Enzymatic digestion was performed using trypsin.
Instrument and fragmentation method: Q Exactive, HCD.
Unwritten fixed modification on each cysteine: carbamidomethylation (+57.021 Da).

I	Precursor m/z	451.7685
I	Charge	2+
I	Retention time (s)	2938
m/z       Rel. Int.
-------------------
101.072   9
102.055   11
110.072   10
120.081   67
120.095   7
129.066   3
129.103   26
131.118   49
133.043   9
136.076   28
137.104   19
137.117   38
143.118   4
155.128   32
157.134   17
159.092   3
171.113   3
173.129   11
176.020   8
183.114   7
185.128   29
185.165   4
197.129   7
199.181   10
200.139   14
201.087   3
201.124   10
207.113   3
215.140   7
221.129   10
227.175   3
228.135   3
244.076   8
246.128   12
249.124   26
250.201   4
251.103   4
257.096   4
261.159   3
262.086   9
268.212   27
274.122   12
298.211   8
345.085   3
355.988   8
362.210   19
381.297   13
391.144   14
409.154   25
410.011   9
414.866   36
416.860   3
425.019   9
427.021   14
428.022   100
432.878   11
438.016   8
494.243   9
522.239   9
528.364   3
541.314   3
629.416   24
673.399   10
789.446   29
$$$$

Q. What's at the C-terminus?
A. That is lysine (K).

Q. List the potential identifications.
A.
1) LCTFILK[Label:13C(6)15N(2)] (prob. 99%)

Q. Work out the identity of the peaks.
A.
m/z 120.081: imm. F
m/z 133.043: imm. C(cam)
m/z 137.117: y_1-H2O
m/z 155.128: y_1
m/z 246.128: a_2
m/z 250.201: y_2-H2O
m/z 268.212: y_2
m/z 274.122: b_2
m/z 362.210: TFI internal
m/z 381.297: y_3
m/z 391.144: CTF-H2O internal
m/z 409.154: CTF internal
m/z 494.243: a_4
m/z 522.239: b_4
m/z 528.364: y_4
m/z 629.416: y_5
m/z 789.446: y_6

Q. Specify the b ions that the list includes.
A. b2 and b4.

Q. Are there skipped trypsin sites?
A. It has none.

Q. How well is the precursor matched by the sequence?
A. The deviation from the calculated m/z of 451.7666 is +4.2 ppm.

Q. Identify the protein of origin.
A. Eukaryotic translation initiation factor 5 (EIF5, P55010, Homo sapiens), residues 137 to 143.